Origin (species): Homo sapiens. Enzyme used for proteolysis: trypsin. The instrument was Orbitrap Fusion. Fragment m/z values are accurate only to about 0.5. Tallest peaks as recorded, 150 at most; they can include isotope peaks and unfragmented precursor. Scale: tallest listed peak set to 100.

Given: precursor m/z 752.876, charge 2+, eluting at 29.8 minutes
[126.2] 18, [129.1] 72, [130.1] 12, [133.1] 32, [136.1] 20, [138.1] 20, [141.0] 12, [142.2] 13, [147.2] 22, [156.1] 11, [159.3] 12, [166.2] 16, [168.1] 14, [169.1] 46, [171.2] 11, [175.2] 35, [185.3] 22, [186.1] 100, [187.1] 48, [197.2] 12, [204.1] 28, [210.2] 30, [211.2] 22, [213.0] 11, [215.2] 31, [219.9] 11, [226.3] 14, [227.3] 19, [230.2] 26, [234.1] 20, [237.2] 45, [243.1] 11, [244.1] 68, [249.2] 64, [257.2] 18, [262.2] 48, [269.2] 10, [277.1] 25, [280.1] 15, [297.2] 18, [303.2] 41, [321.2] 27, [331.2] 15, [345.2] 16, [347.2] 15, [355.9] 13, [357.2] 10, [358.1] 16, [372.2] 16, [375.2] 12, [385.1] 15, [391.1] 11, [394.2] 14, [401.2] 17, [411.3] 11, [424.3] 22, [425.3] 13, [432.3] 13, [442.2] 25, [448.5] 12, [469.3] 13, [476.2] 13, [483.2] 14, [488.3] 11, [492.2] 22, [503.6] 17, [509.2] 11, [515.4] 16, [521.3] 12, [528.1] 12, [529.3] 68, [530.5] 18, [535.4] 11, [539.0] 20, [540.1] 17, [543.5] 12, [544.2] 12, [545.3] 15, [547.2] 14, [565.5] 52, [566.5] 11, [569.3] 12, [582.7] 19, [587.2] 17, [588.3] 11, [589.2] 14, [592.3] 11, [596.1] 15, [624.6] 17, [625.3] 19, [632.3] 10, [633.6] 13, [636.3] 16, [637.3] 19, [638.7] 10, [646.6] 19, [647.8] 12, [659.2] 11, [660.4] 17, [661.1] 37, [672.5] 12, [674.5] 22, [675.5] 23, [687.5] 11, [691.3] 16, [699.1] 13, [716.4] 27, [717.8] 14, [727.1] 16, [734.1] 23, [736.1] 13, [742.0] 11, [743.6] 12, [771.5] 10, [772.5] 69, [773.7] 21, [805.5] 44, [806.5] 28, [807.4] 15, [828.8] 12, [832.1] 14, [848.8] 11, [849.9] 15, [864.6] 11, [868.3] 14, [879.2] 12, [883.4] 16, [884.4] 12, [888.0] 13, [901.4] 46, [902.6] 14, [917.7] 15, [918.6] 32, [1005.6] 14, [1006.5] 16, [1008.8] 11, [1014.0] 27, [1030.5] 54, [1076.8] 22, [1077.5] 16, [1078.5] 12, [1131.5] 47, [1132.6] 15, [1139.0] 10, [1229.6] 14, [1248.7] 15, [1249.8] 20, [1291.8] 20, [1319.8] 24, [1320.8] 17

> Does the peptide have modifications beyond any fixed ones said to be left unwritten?
No modifications to list.

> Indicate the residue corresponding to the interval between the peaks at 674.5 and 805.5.
Spacing 131.0 -> methionine (M), residue mass 131.0.

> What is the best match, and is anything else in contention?
1. GQAGDASLMELEKR 0.99

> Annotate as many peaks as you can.
b2-18 (168.1), b2-17 (169.1), y1 (175.2), b2 (186.1), b3 (257.2), b4-17 (297.2), y2 (303.2), y3 (432.3), b6-17 (483.2), b7-18 (569.3), b7 (587.2), y5 (674.5), y6 (805.5), y6 isotope (806.5), y7 (918.6), y8 (1005.6), y11 (1248.7), y12 (1319.8), y12 isotope (1320.8)

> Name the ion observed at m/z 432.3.
The peak at m/z 432.3 is the ion y3, which here means the last 3 residues (EKR), charge 1+.